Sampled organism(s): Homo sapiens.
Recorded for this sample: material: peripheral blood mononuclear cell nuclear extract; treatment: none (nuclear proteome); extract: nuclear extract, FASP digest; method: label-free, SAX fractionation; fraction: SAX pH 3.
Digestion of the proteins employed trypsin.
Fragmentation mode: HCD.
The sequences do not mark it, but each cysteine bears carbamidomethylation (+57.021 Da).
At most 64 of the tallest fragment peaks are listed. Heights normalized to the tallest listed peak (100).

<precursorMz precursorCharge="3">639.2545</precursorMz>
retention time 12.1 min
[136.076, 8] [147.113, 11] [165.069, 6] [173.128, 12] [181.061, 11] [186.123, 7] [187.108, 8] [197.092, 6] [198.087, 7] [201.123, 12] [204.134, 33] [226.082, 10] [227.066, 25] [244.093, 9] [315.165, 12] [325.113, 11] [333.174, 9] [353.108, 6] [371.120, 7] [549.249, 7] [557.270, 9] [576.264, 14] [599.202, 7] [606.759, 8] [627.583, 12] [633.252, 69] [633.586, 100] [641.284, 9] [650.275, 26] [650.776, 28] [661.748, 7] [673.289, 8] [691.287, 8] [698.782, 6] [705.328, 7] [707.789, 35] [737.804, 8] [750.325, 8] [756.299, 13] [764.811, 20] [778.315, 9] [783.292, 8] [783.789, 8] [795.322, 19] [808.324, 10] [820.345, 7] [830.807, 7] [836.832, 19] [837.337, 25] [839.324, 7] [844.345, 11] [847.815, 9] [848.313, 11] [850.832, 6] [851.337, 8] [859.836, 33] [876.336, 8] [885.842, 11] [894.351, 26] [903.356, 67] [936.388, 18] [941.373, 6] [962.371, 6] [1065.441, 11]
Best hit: QN[Deamidated]GSNDSDRYSDNEEGK
Reliability: secure
Mods: deamidation on N2; Elemental formula: C73H110N24O37; Mass error: -2.5 ppm; Protein match: Lamina-associated polypeptide 2, isoform alpha (TMPO, P42166); Measured neutral mass: 1914.742 Da
Annotation: 136.076 imm. Y, 147.113 y1, 186.123 y2-18, 187.108 y2-17, 204.134 y2, 226.082 b2-18, 227.066 b2-17, 244.093 b2, 315.165 y3-18, 333.174 y3, 371.120 b4-17, 549.249 y9(2+), 576.264 y5, 599.202 b6-18, 606.759 y10(2+), 633.252 parent-18(3+), 633.586 parent-17(3+), 650.275 y11(2+), 650.776 y11(2+) M+1, 661.748 b12-18(2+), 691.287 y6, 698.782 y12-18(2+), 707.789 y12(2+), 756.299 y13-17(2+), 764.811 y13(2+), 778.315 y7, 783.292 b14-18(2+), 783.789 b14-17(2+), 808.324 y14(2+), 836.832 y15(2+), 837.337 y15(2+) M+1, 847.815 b15-18(2+), 848.313 b15-17(2+), 885.842 y16-17(2+), 894.351 y16(2+), 941.373 y8